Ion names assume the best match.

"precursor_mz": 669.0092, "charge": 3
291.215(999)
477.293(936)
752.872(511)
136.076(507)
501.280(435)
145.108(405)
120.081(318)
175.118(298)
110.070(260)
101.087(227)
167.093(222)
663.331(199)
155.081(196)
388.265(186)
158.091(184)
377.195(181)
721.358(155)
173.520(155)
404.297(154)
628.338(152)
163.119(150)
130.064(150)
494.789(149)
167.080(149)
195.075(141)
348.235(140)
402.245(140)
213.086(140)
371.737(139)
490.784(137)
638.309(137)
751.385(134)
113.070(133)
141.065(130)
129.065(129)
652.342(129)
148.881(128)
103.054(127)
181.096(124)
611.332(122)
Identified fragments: -
What it could be: unidentified

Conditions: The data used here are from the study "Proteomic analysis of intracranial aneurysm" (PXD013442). The biological material was derived from Homo sapiens. Sample details: material: brain vessel tissue; groups in itraq mix: control and three intracranial aneurysm subgroups (pooled). Proteins were cut into peptides with trypsin. For these measurements the instrument was LTQ Orbitrap and fragmentation was done by HCD.